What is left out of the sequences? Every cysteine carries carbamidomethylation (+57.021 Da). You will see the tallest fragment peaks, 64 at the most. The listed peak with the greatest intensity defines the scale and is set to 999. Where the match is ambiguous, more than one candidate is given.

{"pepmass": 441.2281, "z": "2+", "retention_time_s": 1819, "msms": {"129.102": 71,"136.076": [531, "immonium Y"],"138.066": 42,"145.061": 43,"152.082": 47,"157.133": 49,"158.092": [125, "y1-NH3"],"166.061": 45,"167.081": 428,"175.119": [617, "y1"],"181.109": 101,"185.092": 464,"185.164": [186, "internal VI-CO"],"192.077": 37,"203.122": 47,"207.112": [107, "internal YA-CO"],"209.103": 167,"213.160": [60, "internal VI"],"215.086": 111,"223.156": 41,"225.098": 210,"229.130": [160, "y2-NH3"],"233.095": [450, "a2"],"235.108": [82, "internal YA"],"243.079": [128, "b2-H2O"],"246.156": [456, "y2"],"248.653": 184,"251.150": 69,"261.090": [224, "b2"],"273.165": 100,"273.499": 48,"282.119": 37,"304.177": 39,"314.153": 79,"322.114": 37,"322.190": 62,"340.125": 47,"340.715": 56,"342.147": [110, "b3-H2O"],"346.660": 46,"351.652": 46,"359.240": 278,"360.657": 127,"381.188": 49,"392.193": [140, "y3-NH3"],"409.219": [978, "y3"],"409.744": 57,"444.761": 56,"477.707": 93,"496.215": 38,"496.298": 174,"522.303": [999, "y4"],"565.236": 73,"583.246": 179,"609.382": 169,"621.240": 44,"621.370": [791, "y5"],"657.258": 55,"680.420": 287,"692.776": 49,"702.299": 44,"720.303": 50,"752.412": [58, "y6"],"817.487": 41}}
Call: EMVIYAR [good]
Elemental formula: C39H64N10O11S; Theoretical neutral mass: 880.4477 Da; Share of listed intensity explained: 57%; Cleavages seen: 6 of 6; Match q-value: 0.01
Likely co-fragmented peptide: HSGVSDHYAENDAHALHLAR (5+), giving 225.098 = b2, 282.119 = b3, 359.240 = y3, 381.188 = b4, 496.298 = y4, 583.246 = b6, 609.382 = y5, 680.420 = y6, 720.303 = b7

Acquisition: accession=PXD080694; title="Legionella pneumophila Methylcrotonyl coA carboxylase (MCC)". The study covers Legionella pneumophila subsp. pneumophila and Legionella pneumophila subsp. pneumophila str. Philadelphia 1. The sample: strain: Philadelphia 1 (ATCC 33152); extract: StrepXT affinity purification, SDS-PAGE gel band. Digest: trypsin. For these measurements the instrument was Orbitrap Exploris 240.